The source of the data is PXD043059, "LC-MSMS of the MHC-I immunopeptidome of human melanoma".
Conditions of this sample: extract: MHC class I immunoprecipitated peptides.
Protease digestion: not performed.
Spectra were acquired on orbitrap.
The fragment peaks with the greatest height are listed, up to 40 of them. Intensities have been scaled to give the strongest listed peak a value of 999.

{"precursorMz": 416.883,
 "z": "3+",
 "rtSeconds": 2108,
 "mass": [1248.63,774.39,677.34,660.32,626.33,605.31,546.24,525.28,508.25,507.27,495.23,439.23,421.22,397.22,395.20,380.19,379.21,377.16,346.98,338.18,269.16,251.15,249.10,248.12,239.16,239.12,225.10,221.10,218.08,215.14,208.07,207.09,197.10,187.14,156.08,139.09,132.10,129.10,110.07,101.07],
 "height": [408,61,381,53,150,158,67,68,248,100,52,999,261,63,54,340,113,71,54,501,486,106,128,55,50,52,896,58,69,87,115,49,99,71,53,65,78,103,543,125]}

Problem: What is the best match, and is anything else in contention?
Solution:
1. SHITPSTQQHL [0.99]

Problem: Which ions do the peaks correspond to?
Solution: 132.10 is y_1, 269.16 is y_2, 397.22 is y_3, 525.28 is y_4, 626.33 is y_5, 225.10 is b_2, 338.18 is b_3, 439.23 is b_4, 251.15 is y_2-H2O, 379.21 is y_3-H2O, 380.19 is y_3-NH3, 507.27 is y_4-H2O, 508.25 is y_4-NH3, 207.09 is b_2-H2O, 421.22 is b_4-H2O, 605.31 is b_6-H2O, 197.10 is a_2, 1248.63 is precursor, 187.14 is internal IT-CO, 215.14 is internal IT, 495.23 is internal TQQH, 101.07 is Q immonium, 110.07 is H immonium

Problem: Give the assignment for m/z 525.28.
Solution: m/z 525.28 is y_4: the last 4 residues (QQHL), charge 1+.

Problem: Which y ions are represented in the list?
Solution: y1, y2, y3, y4 and y5.